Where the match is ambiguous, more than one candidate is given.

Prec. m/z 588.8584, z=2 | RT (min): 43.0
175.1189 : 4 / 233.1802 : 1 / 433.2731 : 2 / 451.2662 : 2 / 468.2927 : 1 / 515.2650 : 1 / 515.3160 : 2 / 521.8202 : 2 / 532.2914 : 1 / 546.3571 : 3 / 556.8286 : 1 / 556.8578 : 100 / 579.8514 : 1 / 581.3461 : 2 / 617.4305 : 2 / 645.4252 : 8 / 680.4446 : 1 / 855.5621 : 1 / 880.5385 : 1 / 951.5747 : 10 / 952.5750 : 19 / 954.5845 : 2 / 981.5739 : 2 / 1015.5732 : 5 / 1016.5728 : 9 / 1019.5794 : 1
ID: (+304.21)-QLVPLM(+15.99)R [90%]
Modified residues: a TMTpro tag on the N-terminus and oxidation on M6
Molecular formula: C46[13C]7H94N12[15N]2O13S
Precursor mass error: +0.1 ppm
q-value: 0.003
Precursor neutral mass: 1175.702 Da
Order not shown by the fragments: P4-L5
Marked peaks: y(1)+ 175.1189, b(1)+ 433.2731, y(4)-CH4SO+ 468.2927, y(4)-NH3+ 515.2650, y(4)+ 532.2914, b(2)+ 546.3571, prec-CH4SO++ 556.8578, prec-H2O++ 579.8514, a(3)+ 617.4305, b(3)+ 645.4252, y(6)-CH4SO+ 680.4446, b(5)+ 855.5621

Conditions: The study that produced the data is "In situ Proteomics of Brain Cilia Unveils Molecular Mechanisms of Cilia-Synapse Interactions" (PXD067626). Organism: Mus musculus. Sample conditions: extract: streptavidin-enriched biotinylated proteins; fraction: fraction 11. Proteolysis: trypsin. Fragmentation = HCD.